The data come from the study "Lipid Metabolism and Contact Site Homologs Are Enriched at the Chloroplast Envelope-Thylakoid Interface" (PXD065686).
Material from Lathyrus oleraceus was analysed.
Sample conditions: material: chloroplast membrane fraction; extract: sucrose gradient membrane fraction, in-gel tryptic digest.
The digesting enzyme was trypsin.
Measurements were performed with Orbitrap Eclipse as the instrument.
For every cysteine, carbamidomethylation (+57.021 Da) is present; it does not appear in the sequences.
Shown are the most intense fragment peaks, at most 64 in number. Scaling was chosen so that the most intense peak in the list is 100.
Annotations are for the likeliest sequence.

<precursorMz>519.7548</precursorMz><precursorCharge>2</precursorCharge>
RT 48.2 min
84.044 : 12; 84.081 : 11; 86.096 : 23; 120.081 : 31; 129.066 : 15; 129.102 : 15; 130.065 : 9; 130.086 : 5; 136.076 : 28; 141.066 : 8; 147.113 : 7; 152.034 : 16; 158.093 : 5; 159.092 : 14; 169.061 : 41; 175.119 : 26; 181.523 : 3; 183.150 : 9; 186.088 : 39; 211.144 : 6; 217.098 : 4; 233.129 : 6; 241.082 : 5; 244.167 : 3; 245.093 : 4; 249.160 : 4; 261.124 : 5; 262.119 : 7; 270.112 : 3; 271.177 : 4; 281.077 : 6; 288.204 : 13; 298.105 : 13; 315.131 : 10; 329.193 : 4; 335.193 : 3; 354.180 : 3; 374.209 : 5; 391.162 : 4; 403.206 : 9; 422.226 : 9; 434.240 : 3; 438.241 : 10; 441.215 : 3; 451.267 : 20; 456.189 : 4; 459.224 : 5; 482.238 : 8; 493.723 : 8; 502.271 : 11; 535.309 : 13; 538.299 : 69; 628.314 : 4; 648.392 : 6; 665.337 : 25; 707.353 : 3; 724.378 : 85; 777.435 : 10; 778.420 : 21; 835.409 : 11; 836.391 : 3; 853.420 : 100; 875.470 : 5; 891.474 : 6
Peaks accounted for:
84.04,Imm-E-H2O
86.10,Imm-L/I
136.08,Imm-Y
158.09,a2
159.09,Imm-W
169.06,b2-NH3
175.12,y1
186.09,b2
271.18,y2-NH3
288.20,y2
298.11,b3-NH3
315.13,b3
354.18,y5-NH3(2+)
434.24,y3-NH3
451.27,y3
482.24,y7-H2O(2+)
538.30,y4
707.35,y5-NH3
724.38,y5
835.41,y6-H2O
836.39,y6-NH3
853.42,y6
Proposed sequence: GQEWSYLR, 99%
Modifications: none | Molecular formula: C47H67N13O14 | Mass error: +1.9 ppm | Backbone bonds with an ion: 6 of 7 | Observed mass: 1037.495 Da